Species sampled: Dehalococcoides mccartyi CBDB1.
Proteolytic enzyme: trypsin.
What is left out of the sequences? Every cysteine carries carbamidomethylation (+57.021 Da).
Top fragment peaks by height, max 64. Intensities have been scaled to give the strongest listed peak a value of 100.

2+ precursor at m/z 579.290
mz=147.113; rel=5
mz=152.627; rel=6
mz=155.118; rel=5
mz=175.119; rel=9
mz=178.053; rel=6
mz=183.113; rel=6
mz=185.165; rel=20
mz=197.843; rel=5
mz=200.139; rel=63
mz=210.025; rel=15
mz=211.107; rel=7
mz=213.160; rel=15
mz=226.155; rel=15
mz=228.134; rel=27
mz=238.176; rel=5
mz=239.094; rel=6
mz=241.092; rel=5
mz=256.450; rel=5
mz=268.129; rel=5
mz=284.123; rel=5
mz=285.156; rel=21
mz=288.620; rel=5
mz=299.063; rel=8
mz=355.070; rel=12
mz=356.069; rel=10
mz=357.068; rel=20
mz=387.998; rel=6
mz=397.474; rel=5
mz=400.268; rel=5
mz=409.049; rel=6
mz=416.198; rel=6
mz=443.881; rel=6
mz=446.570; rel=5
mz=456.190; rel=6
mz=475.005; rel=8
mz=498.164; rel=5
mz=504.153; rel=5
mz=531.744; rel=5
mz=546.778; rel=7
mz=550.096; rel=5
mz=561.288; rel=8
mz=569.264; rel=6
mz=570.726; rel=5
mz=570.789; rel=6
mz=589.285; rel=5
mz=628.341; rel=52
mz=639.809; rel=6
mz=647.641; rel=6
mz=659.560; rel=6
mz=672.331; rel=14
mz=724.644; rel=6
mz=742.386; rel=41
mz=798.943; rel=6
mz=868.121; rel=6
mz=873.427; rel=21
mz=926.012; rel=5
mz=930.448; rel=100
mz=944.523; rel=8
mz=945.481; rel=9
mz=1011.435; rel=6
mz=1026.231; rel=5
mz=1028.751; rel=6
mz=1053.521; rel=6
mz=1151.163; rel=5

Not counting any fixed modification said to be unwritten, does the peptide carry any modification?
No modification to report.

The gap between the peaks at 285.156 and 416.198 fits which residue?
It works out to 131.042, which fits methionine (M) (residue mass 131.040).

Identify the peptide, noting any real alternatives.
NLGMNPENLR (secure)

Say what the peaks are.
y1 175.119, a2 200.139, b2-NH3 211.107, b2 228.134, b3-NH3 268.129, b3 285.156, b4 416.198, y5 628.341, y6 742.386, y7 873.427, y8 930.448

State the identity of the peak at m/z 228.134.
m/z 228.134 is assigned as b2, that is, the first 2 residues (NL), charge 1+.

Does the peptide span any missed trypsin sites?
Missed cleavages: none.